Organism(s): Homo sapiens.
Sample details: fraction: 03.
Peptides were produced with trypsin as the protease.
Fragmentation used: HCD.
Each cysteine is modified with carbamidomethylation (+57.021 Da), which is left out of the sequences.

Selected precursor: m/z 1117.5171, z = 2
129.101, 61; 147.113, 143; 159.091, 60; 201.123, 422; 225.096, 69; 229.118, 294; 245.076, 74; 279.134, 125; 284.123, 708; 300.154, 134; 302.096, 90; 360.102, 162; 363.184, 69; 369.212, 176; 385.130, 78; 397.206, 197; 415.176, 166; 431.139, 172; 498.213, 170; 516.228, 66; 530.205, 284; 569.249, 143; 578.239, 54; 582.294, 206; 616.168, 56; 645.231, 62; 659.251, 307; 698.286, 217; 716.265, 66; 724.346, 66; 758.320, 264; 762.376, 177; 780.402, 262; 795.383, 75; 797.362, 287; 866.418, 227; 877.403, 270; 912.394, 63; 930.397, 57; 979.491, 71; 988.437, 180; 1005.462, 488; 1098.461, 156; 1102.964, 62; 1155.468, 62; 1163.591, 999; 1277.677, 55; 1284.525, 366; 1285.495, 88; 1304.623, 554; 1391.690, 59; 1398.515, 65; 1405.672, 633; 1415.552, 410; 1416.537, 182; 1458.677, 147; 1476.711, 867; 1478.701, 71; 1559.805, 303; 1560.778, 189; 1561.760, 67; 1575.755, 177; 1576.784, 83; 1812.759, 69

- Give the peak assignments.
  1476.71 [y12] | 1405.67 [y11] | 1304.62 [y10] | 1005.46 [y8] | 201.12 [a2] | 659.25 [b6] | 229.12 [b2] | 530.21 [b5] | 877.40 [y7] | 758.32 [b7] | 988.44 [y8-NH3] | 1575.76 [y13] | 762.38 [y6] | 431.14 [internal ADDE] | 415.18 [b4] | 360.10 [internal DDE] | 1098.46 [b10-H2O] | 1458.68 [y12-H2O] | 147.11 [y1] | 300.15 [b3] | 302.10 [internal ADD] | 245.08 [internal DE] | 912.39 [b9-H2O] | 129.10 [y1-H2O] | 159.09 [W immonium] | 930.40 [b9]

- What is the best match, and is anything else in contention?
  DIADDEVATWIQDCNDLLK
Assignment confidence: near certain
Alternative assignments: nothing close